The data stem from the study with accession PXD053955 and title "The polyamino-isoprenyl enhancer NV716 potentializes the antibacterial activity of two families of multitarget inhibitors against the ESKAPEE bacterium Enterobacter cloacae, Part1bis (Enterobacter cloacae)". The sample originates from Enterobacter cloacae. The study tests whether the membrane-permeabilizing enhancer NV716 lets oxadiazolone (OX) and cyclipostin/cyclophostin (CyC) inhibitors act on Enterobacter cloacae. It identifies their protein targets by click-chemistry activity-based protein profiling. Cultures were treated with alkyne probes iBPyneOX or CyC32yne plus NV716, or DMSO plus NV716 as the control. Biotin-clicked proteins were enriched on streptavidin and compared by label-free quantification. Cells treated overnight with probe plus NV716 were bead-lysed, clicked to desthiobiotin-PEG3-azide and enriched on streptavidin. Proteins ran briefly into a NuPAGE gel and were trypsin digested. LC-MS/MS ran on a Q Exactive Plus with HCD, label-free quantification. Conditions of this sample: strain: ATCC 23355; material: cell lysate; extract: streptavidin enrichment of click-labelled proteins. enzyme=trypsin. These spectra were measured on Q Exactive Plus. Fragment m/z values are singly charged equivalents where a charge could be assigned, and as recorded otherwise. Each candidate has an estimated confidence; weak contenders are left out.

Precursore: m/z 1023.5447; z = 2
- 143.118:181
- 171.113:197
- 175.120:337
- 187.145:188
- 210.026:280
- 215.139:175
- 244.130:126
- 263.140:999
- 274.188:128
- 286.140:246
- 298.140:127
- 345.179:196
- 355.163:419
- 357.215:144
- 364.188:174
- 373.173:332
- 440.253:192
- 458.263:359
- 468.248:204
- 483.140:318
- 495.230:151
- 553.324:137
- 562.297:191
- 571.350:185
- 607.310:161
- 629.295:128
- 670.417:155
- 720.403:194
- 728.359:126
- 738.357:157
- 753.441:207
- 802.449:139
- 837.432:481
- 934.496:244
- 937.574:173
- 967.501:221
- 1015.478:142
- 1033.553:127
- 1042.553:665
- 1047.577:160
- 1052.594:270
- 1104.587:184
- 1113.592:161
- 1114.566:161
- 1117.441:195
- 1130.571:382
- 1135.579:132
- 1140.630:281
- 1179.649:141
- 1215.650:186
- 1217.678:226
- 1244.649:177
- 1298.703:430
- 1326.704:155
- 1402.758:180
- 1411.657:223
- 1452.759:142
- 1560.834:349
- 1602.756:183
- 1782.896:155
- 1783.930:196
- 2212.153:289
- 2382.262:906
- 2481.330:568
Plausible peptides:
  AVDSISAGQDAVVILDKTPF - almost certain, 99%
Mass error: +3.3 ppm
Explained intensity: 35%
Cleavages seen: 11 of 19
From protein: Alanine--tRNA ligase (alaS, A0A7H8UDQ4)
Position in protein: 479-498
Neutral mass: 2045.075 Da
Termini: one end was not made by the enzyme
Order taken from the database: A1-V2, S6-A7, G8-Q9, D10-A11, V12-I14, D16-K17, P19-F20
Peak annotations: 143.12 is a2, 171.11 is b2, 263.14 is y2, 286.14 is b3, 345.18 is a4, 355.16 is b4-H2O, 357.22 is int(LDK), 364.19 is y3, 373.17 is b4, 458.26 is int(LDKT), 468.25 is b5-H2O, 607.31 is y5, 720.40 is y6, 1015.48 is b11, 1217.68 is y11, 1298.70 is a14, 1326.70 is b14, 1402.76 is y13, 1560.83 is y15, 1783.93 is b18